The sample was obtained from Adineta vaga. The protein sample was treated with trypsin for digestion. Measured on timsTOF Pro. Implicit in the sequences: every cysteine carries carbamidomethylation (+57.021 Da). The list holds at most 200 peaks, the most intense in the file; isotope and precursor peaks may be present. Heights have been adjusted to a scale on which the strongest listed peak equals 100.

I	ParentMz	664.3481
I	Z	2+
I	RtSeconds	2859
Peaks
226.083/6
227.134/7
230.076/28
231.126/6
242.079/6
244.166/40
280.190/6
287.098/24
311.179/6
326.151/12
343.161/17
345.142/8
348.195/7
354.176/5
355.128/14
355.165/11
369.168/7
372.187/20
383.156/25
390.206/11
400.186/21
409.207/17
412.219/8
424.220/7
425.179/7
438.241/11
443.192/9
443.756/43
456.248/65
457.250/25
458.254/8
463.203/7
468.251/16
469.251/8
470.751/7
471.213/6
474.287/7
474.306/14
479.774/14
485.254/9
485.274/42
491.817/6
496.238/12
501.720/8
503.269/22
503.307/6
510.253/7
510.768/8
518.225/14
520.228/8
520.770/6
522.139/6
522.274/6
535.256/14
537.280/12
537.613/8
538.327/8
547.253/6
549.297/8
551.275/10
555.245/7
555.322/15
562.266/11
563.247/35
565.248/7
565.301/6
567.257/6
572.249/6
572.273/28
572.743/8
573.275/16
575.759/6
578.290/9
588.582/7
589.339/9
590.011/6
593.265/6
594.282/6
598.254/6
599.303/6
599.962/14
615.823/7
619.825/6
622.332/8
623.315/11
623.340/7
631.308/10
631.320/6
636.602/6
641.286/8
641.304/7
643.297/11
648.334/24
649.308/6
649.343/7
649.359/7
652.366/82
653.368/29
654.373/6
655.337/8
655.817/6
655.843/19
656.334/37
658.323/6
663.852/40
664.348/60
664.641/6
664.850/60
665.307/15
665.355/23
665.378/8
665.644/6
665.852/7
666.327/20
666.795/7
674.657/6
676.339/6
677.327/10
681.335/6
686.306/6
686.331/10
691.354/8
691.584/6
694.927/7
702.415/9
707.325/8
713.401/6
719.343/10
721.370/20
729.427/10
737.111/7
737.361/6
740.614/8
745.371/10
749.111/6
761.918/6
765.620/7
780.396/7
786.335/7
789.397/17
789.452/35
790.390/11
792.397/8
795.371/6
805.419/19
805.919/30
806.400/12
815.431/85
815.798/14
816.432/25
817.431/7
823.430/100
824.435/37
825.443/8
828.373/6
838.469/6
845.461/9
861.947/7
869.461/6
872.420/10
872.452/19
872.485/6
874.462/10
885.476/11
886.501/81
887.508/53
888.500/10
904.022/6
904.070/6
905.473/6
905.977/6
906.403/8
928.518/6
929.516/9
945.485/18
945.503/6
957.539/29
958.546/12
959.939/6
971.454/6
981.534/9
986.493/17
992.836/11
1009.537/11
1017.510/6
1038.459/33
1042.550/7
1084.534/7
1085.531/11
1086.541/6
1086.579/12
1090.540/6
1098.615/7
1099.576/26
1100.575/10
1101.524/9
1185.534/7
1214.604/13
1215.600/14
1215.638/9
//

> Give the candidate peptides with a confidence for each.
- IN(deam)GNIYPVPDPK, very strong

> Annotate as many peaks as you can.
- 244.166: y2
- 287.098: int. N(deam)GN
- 372.187: a4
- 383.156: b4-NH3
- 400.186: b4
- 409.207: int. PVPD
- 438.241: y4-H2O
- 456.248: y4
- 457.250: y4 13C
- 458.254: y4 13C2
- 496.238: b5-NH3
- 555.322: y5
- 599.303: y11-NH3²⁺
- 648.334: a6
- 649.343: a6 13C
- 652.366: y6
- 653.368: y6 13C
- 654.373: y6 13C2
- 655.337: parent-H2O²⁺
- 655.843: parent-NH3²⁺
- 658.323: b6-H2O
- 664.348: parent²⁺
- 664.850: parent²⁺ 13C
- 665.355: parent²⁺ 13C2
- 665.852: parent²⁺ 13C3
- 676.339: b6
- 815.431: y7
- 816.432: y7 13C
- 817.431: y7 13C2
- 872.452: b8
- 928.518: y8
- 1042.550: y9
- 1084.534: b10
- 1099.576: y10
- 1100.575: y10 13C
- 1214.604: y11
- 1215.600: y11 13C

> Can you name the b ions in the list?
b4, b6, b8 and b10.

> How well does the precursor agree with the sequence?
We calculate m/z 664.3483, so the error is -0.2 ppm.